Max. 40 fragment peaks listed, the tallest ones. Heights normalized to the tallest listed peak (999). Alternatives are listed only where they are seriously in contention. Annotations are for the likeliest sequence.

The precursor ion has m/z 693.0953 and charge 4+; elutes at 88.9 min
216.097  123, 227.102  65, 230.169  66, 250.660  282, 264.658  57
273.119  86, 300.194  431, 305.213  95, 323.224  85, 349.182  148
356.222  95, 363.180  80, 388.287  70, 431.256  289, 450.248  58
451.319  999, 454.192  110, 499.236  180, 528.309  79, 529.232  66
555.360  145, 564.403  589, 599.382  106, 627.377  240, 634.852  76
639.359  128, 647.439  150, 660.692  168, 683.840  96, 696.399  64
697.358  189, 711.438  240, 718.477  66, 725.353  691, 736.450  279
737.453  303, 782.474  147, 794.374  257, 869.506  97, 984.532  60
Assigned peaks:
451.319	y1
564.403	y2
711.438	y3
356.222	y3^2
782.474	y4
869.506	y5
984.532	y6
529.232	b2
725.353	b4
647.439	y3-64
718.477	y4-64
431.256	b2-98
528.309	b3-98
627.377	b4-98
794.374	b5-18
697.358	a4
216.097	int SQ
273.119	int SQG
305.213	tag ion
Putative IDs:
1. (+304.21)-GS(+79.97)PVSQGSSVSLNSNDSAM(+15.99)LK(+304.21)	0.90
PTMs: a TMTpro tag on the N-terminus, phosphorylation on S2, oxidation on M19 and a TMTpro tag on K21; Elemental formula: C99[13C]14H192N27[15N]4O44PS; Mass error: -1.0 ppm; Matched intensity: 60%

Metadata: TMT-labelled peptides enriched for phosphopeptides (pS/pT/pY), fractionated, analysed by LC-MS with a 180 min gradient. Enzyme: trypsin. Fragmentation mode: HCD.